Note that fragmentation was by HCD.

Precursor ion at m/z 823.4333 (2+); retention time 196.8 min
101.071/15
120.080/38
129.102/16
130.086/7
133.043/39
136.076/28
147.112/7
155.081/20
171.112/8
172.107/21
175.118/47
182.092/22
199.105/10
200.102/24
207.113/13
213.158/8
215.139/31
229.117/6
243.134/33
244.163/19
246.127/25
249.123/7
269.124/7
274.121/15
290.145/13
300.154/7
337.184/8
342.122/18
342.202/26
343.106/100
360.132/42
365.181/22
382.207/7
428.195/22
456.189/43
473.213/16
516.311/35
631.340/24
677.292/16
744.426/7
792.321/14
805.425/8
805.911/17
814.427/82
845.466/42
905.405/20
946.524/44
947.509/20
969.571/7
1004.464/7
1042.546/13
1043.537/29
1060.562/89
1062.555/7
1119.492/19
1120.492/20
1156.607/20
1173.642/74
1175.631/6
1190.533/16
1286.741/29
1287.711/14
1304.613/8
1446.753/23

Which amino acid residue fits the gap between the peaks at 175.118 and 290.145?
The spacing of 115.027 matches aspartate (D), whose residue mass is 115.027.

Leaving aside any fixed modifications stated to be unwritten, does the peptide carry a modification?
Yes, it carries carbamidomethylation on C3.

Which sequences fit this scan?
QAC[Carbamidomethyl]ILNTTLDLLDR
ID confidence: confident

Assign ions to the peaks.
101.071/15 [a1]
120.080/38 [none]
129.102/16 [none]
130.086/7 [none]
133.043/39 [imm C(cam)]
136.076/28 [none]
147.112/7 [none]
155.081/20 [none]
171.112/8 [none]
172.107/21 [a2]
175.118/47 [y1]
182.092/22 [b2-H2O]
199.105/10 [none]
200.102/24 [b2]
207.113/13 [none]
213.158/8 [none]
215.139/31 [int. TL]
229.117/6 [int. LD]
243.134/33 [none]
244.163/19 [none]
246.127/25 [int. C[Carbamidomethyl]I-CO]
249.123/7 [none]
269.124/7 [none]
274.121/15 [int. C[Carbamidomethyl]I]
290.145/13 [y2]
300.154/7 [none]
337.184/8 [none]
342.122/18 [b3-H2O]
342.202/26 [int. LDL]
343.106/100 [b3-NH3]
360.132/42 [b3]
365.181/22 [none]
382.207/7 [none]
428.195/22 [none]
456.189/43 [b4-NH3]
473.213/16 [b4]
516.311/35 [y4]
631.340/24 [y5]
677.292/16 [none]
744.426/7 [y6]
792.321/14 [none]
805.425/8 [none]
805.911/17 [none]
814.427/82 [parent-H2O++]
845.466/42 [y7]
905.405/20 [none]
946.524/44 [y8]
947.509/20 [none]
969.571/7 [none]
1004.464/7 [none]
1042.546/13 [y9-H2O]
1043.537/29 [y9-NH3]
1060.562/89 [y9]
1062.555/7 [none]
1119.492/19 [none]
1120.492/20 [none]
1156.607/20 [y10-NH3]
1173.642/74 [y10]
1175.631/6 [none]
1190.533/16 [none]
1286.741/29 [y11]
1287.711/14 [none]
1304.613/8 [none]
1446.753/23 [y12]

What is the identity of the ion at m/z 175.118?
The ion observed at m/z 175.118 is y1. It represents the last residue (R), charge 1+.